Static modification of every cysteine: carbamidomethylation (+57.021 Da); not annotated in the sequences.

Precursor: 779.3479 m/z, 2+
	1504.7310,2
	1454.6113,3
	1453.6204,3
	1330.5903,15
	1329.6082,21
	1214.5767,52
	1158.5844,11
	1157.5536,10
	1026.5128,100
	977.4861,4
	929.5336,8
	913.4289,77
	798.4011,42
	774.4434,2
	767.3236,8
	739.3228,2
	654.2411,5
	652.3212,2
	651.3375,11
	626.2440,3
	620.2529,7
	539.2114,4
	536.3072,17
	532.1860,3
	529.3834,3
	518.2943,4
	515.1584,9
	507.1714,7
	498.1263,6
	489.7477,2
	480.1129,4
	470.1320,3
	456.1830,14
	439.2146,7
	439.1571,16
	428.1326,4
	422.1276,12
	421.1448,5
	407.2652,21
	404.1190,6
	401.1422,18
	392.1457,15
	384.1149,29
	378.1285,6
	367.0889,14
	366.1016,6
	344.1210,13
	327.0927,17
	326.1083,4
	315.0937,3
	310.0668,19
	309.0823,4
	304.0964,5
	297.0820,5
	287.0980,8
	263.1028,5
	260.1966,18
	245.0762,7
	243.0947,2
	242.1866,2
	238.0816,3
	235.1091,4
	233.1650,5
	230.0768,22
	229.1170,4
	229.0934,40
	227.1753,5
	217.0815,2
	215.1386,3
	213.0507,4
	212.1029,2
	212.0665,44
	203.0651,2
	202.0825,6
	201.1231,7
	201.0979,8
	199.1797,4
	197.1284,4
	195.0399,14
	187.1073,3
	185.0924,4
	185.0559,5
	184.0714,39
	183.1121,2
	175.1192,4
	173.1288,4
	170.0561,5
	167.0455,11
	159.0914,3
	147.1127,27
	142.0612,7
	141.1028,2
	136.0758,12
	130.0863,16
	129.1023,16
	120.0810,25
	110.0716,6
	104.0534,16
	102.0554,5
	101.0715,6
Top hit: NNDGMLDFDEFLK
Confidence in the match: 99%
Other candidates: none
Calculated monoisotopic mass: 1556.6817 Da | Bond coverage: 11 of 12 | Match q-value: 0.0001 | Stretches of unproven order: none
Peak assignments:
- 102.0554: immonium E
- 104.0534: immonium M
- 120.0810: immonium F
- 129.1023: y1-18
- 130.0863: y1-17
- 147.1127: y1
- 201.0979: a2
- 201.1231: int. LD-28
- 202.0825: int. ND-28
- 212.0665: b2-17
- 217.0815: int. DE-28
- 229.0934: b2
- 229.1170: int. LD
- 230.0768: int. ND
- 235.1091: int. DF-28
- 242.1866: y2-18
- 245.0762: int. DE
- 260.1966: y2
- 263.1028: int. DF
- 287.0980: int. NDG
- 304.0964: int. DGM
- 326.1083: b3-18
- 327.0927: b3-17
- 344.1210: b3
- 378.1285: int. DFD
- 384.1149: b4-17
- 392.1457: int. FDE
- 401.1422: b4
- 407.2652: y3
- 507.1714: int. DFDE
- 515.1584: b5-17
- 518.2943: y4-18
- 532.1860: b5
- 536.3072: y4
- 539.2114: int. FDEF
- 651.3375: y5
- 798.4011: y6
- 913.4289: y7
- 1026.5128: y8
- 1157.5536: y9
- 1214.5767: y10
- 1329.6082: y11

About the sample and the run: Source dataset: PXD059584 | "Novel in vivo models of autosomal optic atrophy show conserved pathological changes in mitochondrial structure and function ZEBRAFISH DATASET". The analysed material came from Danio rerio. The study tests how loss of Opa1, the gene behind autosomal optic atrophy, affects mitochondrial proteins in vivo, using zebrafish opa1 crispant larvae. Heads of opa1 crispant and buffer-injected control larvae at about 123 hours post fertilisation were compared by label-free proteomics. Sample details: material: larval heads. The enzyme used for digestion was trypsin. Spectrometer: Q Exactive. Where isotope peaks gave a fragment's charge, it was converted to its singly charged m/z.